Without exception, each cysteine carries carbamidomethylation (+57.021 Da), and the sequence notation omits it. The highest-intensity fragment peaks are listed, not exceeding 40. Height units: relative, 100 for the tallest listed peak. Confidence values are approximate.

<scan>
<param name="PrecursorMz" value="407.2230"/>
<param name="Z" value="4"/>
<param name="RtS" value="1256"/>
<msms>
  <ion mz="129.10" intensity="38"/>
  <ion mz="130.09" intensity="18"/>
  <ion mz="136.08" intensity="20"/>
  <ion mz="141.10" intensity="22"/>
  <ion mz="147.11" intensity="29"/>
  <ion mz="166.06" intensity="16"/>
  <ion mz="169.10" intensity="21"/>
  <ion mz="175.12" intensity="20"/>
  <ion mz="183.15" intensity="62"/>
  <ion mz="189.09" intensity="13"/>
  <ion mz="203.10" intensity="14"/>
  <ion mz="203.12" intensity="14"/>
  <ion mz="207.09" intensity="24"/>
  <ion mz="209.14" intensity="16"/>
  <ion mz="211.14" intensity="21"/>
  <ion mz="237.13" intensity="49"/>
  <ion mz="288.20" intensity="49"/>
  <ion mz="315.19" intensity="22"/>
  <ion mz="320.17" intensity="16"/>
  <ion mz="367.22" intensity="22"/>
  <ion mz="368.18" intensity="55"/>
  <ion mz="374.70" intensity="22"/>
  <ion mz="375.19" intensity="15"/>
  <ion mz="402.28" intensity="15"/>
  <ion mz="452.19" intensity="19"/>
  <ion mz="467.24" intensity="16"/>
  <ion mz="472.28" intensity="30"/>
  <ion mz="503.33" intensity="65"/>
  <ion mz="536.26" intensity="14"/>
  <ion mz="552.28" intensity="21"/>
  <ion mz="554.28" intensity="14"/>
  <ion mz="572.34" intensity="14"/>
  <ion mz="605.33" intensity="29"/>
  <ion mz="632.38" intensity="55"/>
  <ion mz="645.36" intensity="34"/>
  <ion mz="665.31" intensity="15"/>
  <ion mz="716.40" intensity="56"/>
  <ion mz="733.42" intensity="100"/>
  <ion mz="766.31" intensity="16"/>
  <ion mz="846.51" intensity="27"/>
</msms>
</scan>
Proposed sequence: MVHVSEPLTETVRK (confidence 99%)
Modified residues: none | Monoisotopic mass: 1624.8607 Da | Precursor error: +1.4 ppm | Share of listed intensity explained: 66% | Bond coverage: 10 of 13 | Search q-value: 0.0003 | Neutral mass: 1624.863 Da | Residues whose order the peaks leave open: M1-H3, V12-R13
Fragment assignments:
| m/z | ion |
|---|---|
| 129.10 | y1-18 |
| 130.09 | y1-17 |
| 147.11 | y1 |
| 183.15 | internal-PL-28 |
| 203.12 | a2 |
| 209.14 | internal-VH-28 |
| 211.14 | internal-PL |
| 237.13 | internal-VH |
| 315.19 | y8^3 |
| 367.22 | y6^2 |
| 368.18 | b3 |
| 402.28 | y3 |
| 467.24 | b4 |
| 472.28 | y8^2 |
| 503.33 | y4 |
| 536.26 | b5-18 |
| 554.28 | b5 |
| 632.38 | y5 |
| 665.31 | b6-18 |
| 716.40 | y6-17 |
| 733.42 | y6 |
| 846.51 | y7 |

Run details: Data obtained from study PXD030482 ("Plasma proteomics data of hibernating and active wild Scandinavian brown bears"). The origin of the sample is Ursus arctos arctos. The sample: material: blood plasma (EDTA); extract: 50K MWCO filter permeate. For digestion, trypsin was used. Peptides were fragmented with HCD and the spectra were recorded on Q Exactive HF.